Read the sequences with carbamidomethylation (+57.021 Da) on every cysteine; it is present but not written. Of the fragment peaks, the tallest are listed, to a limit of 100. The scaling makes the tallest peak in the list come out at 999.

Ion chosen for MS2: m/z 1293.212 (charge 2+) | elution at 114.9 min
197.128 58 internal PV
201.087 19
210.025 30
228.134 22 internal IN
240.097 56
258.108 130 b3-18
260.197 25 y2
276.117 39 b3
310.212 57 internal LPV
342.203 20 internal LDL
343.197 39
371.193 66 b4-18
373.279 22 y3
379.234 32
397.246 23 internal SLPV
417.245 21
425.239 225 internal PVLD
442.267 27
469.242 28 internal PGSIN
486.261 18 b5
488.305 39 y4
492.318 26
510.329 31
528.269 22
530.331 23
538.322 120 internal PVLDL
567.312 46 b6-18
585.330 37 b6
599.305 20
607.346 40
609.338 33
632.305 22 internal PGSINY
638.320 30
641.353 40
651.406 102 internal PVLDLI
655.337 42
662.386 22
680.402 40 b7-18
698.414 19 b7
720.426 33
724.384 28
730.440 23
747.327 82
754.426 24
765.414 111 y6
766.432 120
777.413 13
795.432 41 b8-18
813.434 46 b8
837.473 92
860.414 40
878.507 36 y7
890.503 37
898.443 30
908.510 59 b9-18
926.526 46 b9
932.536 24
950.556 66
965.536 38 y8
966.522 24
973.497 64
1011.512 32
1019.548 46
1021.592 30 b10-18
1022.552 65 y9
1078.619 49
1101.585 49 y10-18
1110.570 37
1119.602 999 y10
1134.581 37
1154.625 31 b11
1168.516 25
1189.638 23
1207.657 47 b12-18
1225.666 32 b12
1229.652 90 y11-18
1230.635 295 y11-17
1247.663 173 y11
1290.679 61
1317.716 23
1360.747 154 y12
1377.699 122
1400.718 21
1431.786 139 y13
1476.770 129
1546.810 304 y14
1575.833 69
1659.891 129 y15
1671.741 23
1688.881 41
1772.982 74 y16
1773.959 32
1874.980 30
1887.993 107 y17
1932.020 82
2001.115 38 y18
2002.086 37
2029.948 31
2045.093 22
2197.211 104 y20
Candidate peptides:
1. STSLPVLDLIDAIQPGSINYDLLK 99%
Mods: none
Explained intensity: 66%
Cleavages seen: 19 of 23
Source protein: Plastin-2 (LCP1, P13796)
Location: 547-570

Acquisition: Species of origin: Homo sapiens. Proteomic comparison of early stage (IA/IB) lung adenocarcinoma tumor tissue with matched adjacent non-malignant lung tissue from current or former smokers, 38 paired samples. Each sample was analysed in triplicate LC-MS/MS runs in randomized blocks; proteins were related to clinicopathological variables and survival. Conditions of this sample: material: lung tissue; clinical group: lung adenocarcinoma tumor; method: nanoLC-MS/MS, Q Exactive Plus, data-dependent, label-free. Fragmentation technique: HCD.